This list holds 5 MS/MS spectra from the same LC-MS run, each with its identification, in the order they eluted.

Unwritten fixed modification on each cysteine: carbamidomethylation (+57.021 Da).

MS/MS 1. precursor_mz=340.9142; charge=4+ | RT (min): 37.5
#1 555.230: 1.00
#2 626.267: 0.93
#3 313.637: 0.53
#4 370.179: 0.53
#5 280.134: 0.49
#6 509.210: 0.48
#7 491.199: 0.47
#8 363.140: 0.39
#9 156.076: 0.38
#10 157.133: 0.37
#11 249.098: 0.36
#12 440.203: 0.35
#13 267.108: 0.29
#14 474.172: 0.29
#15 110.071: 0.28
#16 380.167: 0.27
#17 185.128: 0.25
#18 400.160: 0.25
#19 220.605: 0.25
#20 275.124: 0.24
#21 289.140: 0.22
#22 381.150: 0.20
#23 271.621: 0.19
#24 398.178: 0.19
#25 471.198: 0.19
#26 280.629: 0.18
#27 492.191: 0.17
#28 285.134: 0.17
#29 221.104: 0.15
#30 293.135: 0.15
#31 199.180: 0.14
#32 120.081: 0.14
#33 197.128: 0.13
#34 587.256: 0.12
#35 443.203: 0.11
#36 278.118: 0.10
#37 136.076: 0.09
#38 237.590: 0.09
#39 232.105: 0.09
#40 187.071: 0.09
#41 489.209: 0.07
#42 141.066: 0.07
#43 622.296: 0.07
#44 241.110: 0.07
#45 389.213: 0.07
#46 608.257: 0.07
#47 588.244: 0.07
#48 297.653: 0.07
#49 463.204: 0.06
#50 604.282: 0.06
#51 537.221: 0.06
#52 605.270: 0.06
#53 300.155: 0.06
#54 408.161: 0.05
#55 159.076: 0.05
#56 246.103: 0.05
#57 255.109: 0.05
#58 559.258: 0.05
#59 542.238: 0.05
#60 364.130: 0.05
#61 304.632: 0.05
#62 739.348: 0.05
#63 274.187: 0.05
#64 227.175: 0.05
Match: EHNQLLADFHH (near certain, 99%)
Theoretical neutral mass: 1359.6320 Da | From protein: Ly6/PLAUR domain-containing protein 4 (LYPD4, Q6UWN0) | Measured neutral mass: 1359.628 Da
Matched peaks: [(555.230, "y4"), (626.267, "y5"), (313.637, "y5 2+"), (370.179, "y6 2+"), (509.210, "b4"), (491.199, "b4-H2O"), (363.140, "b3-H2O"), (156.076, "y1"), (157.133, "LA-CO internal"), (249.098, "b2-H2O"), (440.203, "y3"), (267.108, "b2"), (110.071, "imm(H)"), (380.167, "HNQ internal"), (185.128, "LA internal"), (400.160, "DFH internal"), (220.605, "y3 2+"), (275.124, "y2-H2O"), (381.150, "b3"), (471.198, "ADFH internal"), (285.134, "FH internal"), (293.135, "y2"), (199.180, "LL-CO internal"), (120.081, "imm(F)"), (278.118, "y4 2+"), (187.071, "AD internal"), (622.296, "b5"), (608.257, "y5-H2O"), (604.282, "b5-H2O"), (537.221, "y4-H2O"), (605.270, "b5-NH3"), (300.155, "LAD internal"), (159.076, "AD-CO internal"), (246.103, "b4-H2O 2+"), (255.109, "b4 2+"), (304.632, "y5-H2O 2+"), (739.348, "y6"), (227.175, "LL internal")]

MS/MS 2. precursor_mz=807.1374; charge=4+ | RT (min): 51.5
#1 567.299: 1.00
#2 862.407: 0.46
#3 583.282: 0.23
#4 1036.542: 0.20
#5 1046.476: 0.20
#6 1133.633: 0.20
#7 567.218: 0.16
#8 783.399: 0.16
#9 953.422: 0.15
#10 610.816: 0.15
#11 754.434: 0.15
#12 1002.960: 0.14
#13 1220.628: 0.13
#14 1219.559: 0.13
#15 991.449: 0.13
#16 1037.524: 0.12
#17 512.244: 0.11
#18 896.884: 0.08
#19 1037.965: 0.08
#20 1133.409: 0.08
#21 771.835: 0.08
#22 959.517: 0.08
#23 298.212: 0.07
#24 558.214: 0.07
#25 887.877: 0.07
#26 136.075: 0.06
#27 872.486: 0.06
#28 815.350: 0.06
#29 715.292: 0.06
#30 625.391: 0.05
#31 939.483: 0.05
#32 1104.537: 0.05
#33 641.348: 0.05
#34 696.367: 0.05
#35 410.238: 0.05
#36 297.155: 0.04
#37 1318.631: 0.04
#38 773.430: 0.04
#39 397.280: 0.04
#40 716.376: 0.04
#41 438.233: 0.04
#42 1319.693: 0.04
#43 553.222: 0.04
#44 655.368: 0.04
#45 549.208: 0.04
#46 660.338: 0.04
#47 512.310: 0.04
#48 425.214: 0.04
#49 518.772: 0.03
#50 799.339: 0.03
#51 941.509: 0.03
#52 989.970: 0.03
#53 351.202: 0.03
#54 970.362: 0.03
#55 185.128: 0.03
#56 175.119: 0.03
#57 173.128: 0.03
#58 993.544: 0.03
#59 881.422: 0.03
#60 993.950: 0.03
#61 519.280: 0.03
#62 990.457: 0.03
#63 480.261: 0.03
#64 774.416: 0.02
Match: [Carbamyl]-FKGCSSSSSYPAQISYLVSPPGVSIASYSR (very likely, 90%)
Theoretical neutral mass: 3224.5448 Da | From protein: Ly6/PLAUR domain-containing protein 4 (LYPD4, Q6UWN0) | Measured neutral mass: 3224.520 Da
Matched peaks: [(567.299, "y11 2+"), (583.282, "y5"), (1036.542, "y10"), (783.399, "y7"), (610.816, "y12 2+"), (1220.628, "y12"), (512.244, "y4"), (136.075, "imm(Y)"), (939.483, "y9"), (696.367, "y6"), (410.238, "PAQI internal"), (297.155, "PAQ internal"), (438.233, "PPGVS internal"), (1319.693, "y13"), (660.338, "PAQISY internal"), (425.214, "y3"), (518.772, "y10 2+"), (351.202, "PPGV internal"), (185.128, "IA internal"), (175.119, "y1")]

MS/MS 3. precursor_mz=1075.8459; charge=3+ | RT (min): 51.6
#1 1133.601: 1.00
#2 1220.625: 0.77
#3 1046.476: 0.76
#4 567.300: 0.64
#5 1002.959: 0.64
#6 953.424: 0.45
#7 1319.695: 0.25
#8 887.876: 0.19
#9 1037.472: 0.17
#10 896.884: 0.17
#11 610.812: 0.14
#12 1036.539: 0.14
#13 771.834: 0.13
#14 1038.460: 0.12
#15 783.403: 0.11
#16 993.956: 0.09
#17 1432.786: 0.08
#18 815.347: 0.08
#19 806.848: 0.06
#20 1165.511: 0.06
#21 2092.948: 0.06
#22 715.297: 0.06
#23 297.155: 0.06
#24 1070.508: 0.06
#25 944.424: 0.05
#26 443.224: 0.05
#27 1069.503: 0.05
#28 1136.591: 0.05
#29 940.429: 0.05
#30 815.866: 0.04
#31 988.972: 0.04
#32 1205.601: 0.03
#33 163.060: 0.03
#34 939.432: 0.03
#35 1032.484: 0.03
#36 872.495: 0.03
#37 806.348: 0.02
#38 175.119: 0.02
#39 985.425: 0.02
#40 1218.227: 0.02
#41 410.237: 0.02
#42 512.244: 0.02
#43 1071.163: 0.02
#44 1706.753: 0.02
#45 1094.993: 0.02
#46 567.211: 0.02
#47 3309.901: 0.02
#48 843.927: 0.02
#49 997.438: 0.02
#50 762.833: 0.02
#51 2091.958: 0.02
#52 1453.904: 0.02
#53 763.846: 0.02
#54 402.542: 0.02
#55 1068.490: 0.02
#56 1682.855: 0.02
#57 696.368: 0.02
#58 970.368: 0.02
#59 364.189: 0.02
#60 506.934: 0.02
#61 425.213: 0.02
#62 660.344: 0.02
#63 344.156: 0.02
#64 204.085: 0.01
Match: [Carbamyl]-FKGCSSSSSYPAQISYLVSPPGVSIASYSR (very likely, 90%)
Theoretical neutral mass: 3224.5448 Da | From protein: Ly6/PLAUR domain-containing protein 4 (LYPD4, Q6UWN0) | Measured neutral mass: 3224.516 Da
Matched peaks: [(1133.601, "y11"), (1220.625, "y12"), (567.300, "y11 2+"), (1319.695, "y13"), (610.812, "y12 2+"), (1036.539, "y10"), (1038.460, "b19-NH3 2+"), (783.403, "y7"), (1432.786, "y14"), (806.848, "b15-H2O 2+"), (2092.948, "b19"), (297.155, "PAQ internal"), (815.866, "b15 2+"), (175.119, "y1"), (410.237, "PAQI internal"), (512.244, "y4"), (763.846, "b14-NH3 2+"), (1682.855, "y16"), (696.368, "y6"), (364.189, "ISY internal"), (425.213, "y3"), (660.344, "y13 2+")]

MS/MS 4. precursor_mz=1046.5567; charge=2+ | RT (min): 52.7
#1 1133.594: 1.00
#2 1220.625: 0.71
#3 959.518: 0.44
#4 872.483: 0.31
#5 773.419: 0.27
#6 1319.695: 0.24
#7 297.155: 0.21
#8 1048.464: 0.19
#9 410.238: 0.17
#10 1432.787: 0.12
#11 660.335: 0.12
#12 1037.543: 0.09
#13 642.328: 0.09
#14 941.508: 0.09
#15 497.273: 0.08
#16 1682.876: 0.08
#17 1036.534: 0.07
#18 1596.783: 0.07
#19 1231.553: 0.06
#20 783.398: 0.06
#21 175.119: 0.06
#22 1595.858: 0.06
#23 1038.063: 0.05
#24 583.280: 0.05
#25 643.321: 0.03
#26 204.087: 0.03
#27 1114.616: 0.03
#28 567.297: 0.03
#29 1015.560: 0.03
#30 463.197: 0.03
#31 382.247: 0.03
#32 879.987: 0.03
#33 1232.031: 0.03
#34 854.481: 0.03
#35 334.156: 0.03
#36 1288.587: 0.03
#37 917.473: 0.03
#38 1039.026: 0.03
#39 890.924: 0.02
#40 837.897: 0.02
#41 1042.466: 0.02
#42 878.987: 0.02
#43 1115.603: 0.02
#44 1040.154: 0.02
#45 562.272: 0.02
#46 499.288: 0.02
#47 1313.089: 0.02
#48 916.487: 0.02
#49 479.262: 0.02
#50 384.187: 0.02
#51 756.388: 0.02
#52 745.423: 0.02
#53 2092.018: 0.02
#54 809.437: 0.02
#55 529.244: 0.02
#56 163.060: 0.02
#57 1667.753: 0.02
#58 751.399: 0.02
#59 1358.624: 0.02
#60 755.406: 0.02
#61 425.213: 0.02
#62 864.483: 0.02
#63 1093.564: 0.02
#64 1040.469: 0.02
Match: PAQISYLVSPPGVSIASYSR (near certain, 99%)
Theoretical neutral mass: 2091.1001 Da | From protein: Ly6/PLAUR domain-containing protein 4 (LYPD4, Q6UWN0) | Measured neutral mass: 2091.099 Da
Matched peaks: [(1133.594, "y11"), (1220.625, "y12"), (959.518, "b9"), (872.483, "b8"), (773.419, "b7"), (1319.695, "y13"), (297.155, "b3"), (410.238, "b4"), (1432.787, "y14"), (660.335, "b6"), (1037.543, "precursor-H2O 2+"), (642.328, "b6-H2O"), (941.508, "b9-H2O"), (497.273, "b5"), (1682.876, "y16"), (1036.534, "y10"), (783.398, "y7"), (175.119, "y1"), (583.280, "y5"), (567.297, "y11 2+"), (382.247, "a4"), (854.481, "b8-H2O"), (479.262, "b5-H2O"), (756.388, "b7-NH3"), (745.423, "a7"), (755.406, "b7-H2O"), (425.213, "y3")]

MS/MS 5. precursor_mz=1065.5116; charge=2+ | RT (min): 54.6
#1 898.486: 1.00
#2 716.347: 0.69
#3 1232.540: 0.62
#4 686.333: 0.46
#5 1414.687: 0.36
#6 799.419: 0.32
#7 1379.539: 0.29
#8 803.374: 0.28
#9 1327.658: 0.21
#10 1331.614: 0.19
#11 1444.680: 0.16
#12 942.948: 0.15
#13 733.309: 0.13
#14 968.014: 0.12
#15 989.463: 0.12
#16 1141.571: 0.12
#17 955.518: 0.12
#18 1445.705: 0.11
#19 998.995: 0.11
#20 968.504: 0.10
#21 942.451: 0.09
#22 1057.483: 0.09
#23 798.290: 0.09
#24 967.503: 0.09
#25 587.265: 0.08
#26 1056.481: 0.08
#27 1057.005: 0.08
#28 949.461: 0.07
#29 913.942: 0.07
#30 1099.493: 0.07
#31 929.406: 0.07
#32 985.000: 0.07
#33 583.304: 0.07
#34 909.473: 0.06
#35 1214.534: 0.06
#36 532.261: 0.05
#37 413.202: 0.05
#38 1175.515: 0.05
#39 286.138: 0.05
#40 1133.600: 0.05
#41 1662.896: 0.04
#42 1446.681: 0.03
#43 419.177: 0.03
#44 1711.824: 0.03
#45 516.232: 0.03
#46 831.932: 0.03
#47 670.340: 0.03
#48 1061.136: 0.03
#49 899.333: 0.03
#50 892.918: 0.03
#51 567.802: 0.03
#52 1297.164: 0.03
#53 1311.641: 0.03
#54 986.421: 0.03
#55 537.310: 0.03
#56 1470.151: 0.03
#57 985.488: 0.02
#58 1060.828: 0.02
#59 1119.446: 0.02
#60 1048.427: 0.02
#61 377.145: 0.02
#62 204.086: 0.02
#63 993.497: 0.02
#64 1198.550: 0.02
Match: KEEEAVLVGGEWSPSLDGLD (near certain, 99%)
Theoretical neutral mass: 2129.0164 Da | From protein: Cell cycle and apoptosis regulator protein 2 (CCAR2, Q8N163) | Measured neutral mass: 2129.009 Da
Matched peaks: [(898.486, "b8"), (716.347, "y7"), (1232.540, "y12"), (686.333, "b6"), (1414.687, "b13"), (799.419, "b7"), (803.374, "y8"), (1327.658, "b12"), (1331.614, "y13"), (1444.680, "y14"), (942.948, "b18 2+ isotope"), (989.463, "y9"), (1141.571, "b11"), (955.518, "b9"), (998.995, "b19 2+"), (942.451, "b18 2+"), (587.265, "b5"), (1057.005, "precursor-NH3 2+"), (913.942, "b17 2+"), (583.304, "PSLDGL internal"), (1214.534, "y12-H2O"), (532.261, "y5"), (413.202, "PSLD internal"), (1175.515, "y11"), (286.138, "y3-H2O"), (419.177, "y4"), (1711.824, "b16"), (516.232, "b4")]

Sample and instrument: This sample is of Homo sapiens origin. Acquired with HCD fragmentation.